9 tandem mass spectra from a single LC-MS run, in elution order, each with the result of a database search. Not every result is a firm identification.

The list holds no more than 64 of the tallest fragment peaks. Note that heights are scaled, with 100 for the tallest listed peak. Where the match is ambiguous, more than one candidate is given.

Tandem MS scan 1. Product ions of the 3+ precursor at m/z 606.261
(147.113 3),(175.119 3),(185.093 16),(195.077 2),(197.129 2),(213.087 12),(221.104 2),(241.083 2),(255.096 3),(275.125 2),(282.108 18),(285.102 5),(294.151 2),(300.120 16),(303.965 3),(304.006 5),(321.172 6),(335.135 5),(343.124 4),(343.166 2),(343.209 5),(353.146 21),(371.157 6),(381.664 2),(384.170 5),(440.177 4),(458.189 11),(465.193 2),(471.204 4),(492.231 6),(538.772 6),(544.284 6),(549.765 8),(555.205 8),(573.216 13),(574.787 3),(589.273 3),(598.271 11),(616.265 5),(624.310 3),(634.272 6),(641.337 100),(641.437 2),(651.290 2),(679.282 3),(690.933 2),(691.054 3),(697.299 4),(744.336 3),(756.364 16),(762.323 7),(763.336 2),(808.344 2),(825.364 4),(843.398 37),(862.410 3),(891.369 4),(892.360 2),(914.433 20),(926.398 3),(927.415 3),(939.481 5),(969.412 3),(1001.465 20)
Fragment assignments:
147.113: y1 +K
697.299: y5
825.364: y6 +Q
926.398: y7 +T
285.102: b2 +M(ox)H
384.170: b3 +V
471.204: b4 +S
634.272: b5 +Y
762.323: b6 +Q
381.664: b6++
891.369: b7 +E
808.344: y6-NH3
221.104: b2-CH4SO
616.265: b5-H2O
Leading candidate: M(ox)HVSYQETQQM(diox)QMK [0.20] or M(ox)HVSYQETQQMQM(diox)K [0.20]
Same sequence; the site is what is uncertain.

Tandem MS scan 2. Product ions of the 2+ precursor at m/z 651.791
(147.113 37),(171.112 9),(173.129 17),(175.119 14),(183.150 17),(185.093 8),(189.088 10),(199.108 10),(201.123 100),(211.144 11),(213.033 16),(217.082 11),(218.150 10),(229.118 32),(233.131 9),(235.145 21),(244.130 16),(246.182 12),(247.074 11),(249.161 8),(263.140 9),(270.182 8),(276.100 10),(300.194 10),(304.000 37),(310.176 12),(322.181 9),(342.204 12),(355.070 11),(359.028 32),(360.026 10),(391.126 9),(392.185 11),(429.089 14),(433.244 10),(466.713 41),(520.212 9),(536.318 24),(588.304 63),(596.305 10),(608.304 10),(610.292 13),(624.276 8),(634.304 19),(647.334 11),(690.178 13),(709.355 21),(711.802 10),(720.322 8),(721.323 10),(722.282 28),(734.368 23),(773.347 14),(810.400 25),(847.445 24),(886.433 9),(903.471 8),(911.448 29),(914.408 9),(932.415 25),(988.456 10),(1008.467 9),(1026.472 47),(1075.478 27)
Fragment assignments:
147.113: y1 +K
218.150: y2 +A
608.304: y5 +DFQ
709.355: y6 +T
810.400: y7 +T
911.448: y8 +T
1026.472: y9 +D
276.100: b3 +SGM
391.126: b4 +D
201.123: y2-NH3
1008.467: y9-H2O
Leading candidate: SGMDTTTDFQAK picked at isotope +1 [0.99]

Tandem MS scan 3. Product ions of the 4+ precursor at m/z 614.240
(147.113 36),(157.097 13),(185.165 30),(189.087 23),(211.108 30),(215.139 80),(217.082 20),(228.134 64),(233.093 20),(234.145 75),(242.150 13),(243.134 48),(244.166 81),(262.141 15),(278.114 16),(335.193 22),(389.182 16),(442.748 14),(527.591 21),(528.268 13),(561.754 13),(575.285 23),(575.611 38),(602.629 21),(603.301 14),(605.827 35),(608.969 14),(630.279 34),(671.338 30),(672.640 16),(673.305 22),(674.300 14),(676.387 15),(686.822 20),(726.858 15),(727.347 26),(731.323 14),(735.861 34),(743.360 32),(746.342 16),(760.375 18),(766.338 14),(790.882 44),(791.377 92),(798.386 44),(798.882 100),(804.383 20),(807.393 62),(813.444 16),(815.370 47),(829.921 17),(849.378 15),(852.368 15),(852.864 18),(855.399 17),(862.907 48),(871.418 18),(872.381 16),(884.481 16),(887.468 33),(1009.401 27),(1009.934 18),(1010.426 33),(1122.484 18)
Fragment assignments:
760.375: y6
673.305: y10++
766.338: y12++ +AD
852.368: y14++ +GD
217.082: b2 +SE
743.360: y6-NH3
189.087: a2
852.864: y14++ isotope
Leading candidate: SEDGSDC(cam)GDADFDWHHTFP(ox)SR [0.35]

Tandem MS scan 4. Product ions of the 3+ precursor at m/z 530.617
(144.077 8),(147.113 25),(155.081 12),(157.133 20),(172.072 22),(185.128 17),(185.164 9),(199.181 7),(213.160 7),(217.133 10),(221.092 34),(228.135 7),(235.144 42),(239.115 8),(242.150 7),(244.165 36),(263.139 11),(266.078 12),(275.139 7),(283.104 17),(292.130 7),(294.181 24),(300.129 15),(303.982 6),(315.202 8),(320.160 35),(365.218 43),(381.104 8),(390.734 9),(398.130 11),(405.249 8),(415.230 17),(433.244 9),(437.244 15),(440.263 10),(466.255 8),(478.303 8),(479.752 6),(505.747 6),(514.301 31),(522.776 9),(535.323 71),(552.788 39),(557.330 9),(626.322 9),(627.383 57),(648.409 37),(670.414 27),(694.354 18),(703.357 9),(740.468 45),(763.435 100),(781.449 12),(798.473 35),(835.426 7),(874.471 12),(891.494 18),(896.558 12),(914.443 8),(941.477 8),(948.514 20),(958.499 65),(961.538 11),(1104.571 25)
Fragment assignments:
147.113: y1 +K
835.426: y7
1104.571: y10 +PAT
552.788: y10++
626.322: y11++ +F
703.357: y13++ +GP
185.128: b2 +LA
242.150: b3 +G
694.354: y13-H2O++
157.133: a2
Leading candidate: LAGPFPATHYSTLSK [0.70]

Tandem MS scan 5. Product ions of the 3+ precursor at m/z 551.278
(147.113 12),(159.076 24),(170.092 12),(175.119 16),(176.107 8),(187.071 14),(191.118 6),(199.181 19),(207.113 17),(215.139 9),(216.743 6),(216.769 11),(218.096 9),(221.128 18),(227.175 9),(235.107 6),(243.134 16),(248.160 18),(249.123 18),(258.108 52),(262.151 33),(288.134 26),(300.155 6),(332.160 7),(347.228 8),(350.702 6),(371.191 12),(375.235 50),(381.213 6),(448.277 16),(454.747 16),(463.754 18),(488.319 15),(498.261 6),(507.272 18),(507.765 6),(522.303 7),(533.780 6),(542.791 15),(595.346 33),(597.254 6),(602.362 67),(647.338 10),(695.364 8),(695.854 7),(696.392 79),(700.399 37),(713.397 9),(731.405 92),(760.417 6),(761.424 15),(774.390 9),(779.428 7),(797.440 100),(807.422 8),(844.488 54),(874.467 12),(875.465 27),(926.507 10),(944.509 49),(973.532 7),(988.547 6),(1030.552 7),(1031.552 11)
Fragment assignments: none made
Leading candidate: unassigned

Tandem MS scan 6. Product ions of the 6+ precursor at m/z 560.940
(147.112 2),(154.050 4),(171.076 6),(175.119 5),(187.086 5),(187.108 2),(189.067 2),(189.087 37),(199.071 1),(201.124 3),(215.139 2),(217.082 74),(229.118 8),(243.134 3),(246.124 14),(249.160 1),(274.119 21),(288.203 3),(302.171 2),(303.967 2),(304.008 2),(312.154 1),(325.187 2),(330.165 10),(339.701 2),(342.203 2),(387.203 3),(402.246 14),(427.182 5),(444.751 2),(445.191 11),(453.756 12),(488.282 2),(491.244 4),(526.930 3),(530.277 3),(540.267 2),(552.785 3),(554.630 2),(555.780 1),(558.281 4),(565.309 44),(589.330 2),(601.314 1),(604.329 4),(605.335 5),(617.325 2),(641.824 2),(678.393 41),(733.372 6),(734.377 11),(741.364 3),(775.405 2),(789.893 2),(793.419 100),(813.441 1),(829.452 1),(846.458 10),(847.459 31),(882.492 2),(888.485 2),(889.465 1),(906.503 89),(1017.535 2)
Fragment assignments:
175.119: y1 +R
288.203: y2 +L
678.393: y5 +QYV
339.701: y5++
793.419: y6 +D
217.082: b2 +TD
330.165: b3 +L
445.191: b4 +D
555.780: b10++
775.405: y6-H2O
199.071: b2-H2O
312.154: b3-H2O
427.182: b4-H2O
189.087: a2
302.171: a3
187.108: int(VS)
201.124: int(TV)
229.118: int(DL)
Leading candidate: TDLDVAYKFGKTVVSC(cam)EGYESSEDQYVLR picked at isotope +2 [0.90]

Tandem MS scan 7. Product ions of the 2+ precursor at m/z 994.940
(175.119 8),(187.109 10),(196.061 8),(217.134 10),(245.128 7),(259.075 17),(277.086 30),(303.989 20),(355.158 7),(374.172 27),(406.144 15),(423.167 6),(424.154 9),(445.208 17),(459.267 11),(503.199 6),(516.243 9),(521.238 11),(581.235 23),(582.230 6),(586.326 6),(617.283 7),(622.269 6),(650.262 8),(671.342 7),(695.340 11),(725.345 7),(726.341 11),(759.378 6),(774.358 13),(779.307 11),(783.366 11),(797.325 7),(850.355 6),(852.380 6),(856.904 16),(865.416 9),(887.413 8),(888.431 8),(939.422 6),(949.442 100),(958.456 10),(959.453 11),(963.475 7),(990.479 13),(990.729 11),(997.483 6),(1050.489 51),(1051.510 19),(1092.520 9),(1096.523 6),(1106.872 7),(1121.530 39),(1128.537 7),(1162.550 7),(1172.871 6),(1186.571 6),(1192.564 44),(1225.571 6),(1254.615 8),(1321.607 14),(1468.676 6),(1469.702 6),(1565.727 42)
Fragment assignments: none made
Leading candidate: unidentified

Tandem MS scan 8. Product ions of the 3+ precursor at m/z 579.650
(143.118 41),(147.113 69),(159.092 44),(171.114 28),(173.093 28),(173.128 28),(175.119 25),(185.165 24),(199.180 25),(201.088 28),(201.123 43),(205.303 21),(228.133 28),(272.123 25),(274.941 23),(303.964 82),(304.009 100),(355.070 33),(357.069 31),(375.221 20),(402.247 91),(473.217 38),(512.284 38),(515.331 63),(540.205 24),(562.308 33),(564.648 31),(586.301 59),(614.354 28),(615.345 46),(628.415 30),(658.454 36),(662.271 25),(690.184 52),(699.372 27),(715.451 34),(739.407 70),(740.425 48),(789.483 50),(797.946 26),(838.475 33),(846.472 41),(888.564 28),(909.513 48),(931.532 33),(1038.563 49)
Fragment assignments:
147.113: y1 +K
375.221: y3 +EV
512.284: y4 +H
739.407: y6 +NL
838.475: y7 +V
909.513: y8 +A
1038.563: y9 +E
473.217: b4
586.301: b5 +L
699.372: b6 +L
Leading candidate: PNFNLLEAVNLHEVK [0.99]

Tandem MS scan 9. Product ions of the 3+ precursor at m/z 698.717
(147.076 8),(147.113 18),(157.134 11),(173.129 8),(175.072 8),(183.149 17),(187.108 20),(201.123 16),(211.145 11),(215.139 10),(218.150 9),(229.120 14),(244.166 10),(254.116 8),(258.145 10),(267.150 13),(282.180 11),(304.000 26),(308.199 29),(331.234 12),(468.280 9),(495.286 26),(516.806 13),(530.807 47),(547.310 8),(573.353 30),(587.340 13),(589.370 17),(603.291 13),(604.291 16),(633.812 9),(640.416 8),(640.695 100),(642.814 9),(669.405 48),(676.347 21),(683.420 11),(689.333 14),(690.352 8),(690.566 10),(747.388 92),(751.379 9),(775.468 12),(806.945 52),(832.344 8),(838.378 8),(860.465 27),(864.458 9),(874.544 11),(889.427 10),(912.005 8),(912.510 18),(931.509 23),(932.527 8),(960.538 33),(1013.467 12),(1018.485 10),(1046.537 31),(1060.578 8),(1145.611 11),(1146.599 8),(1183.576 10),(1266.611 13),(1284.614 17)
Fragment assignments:
147.113: y1 +K
218.150: y2 +A
331.234: y3 +L
547.310: y5 +TD
676.347: y6 +E
747.388: y7 +A
860.465: y8 +I
931.509: y9 +A
1046.537: y10 +D
1145.611: y11 +V
806.945: y15++
912.005: y17++ +PI
960.538: y18++ +P
640.695: y18+++
175.072: b2 +SS
201.123: y2-NH3
254.116: b3-H2O
1146.599: b11-NH3
147.076: a2
282.180: int(PLA)
308.199: int(PPI)
468.280: int(PLAK(cm))
589.370: int(PPIPLA)
Leading candidate: SSPPIPLAK(cm)VDAIAETDLAK [0.70]

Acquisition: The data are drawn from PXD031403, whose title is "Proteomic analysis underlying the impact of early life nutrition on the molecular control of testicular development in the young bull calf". The sample analysed here came from Bos taurus. Sample conditions: material: testes parenchyma. The proteins were cleaved with trypsin. The mass spectrometer used was Q Exactive, with HCD as the fragmentation method.